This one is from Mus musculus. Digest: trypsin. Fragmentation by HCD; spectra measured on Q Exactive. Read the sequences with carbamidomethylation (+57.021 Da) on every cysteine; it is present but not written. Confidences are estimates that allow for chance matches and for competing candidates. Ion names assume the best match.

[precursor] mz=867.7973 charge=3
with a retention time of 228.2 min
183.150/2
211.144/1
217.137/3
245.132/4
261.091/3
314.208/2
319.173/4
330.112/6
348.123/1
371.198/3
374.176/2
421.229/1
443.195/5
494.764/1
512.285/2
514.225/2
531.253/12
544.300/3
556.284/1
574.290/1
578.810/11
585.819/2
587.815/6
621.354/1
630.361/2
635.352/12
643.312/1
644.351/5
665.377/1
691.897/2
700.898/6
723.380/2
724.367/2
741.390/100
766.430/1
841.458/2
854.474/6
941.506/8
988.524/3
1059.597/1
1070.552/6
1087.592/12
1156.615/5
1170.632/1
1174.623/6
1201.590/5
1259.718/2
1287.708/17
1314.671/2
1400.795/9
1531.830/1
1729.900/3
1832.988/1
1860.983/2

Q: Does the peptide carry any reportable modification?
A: The answer is no.

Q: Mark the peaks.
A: 183.150 internal IP-CO, 211.144 internal IP, 217.137 internal LM-CO, 245.132 internal LM, 261.091 internal ME, 314.208 internal SIL, 319.173 y3, 330.112 internal MES-H2O, 348.123 internal MES, 371.198 y7²⁺, 374.176 internal LME, 421.229 b8²⁺, 494.764 b9²⁺, 514.225 y5-NH3, 531.253 y5, 544.300 b10²⁺, 578.810 b11-H2O²⁺, 587.815 b11²⁺, 635.352 b12-H2O²⁺, 644.351 b12²⁺, 691.897 b13-H2O²⁺, 700.898 b13²⁺, 723.380 y7-H2O, 724.367 y7-NH3, 741.390 y7, 841.458 b8, 854.474 y8, 941.506 y9, 988.524 b9, 1059.597 a10, 1070.552 y10, 1087.592 b10, 1156.615 b11-H2O, 1174.623 b11, 1201.590 y11, 1259.718 a12, 1287.708 b12, 1314.671 y12, 1400.795 b13, 1531.830 b14, 1729.900 b16-H2O, 1832.988 a17, 1860.983 b17

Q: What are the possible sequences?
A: AAAQTLERFVSILMESIPLPDRGS (confidence 99%)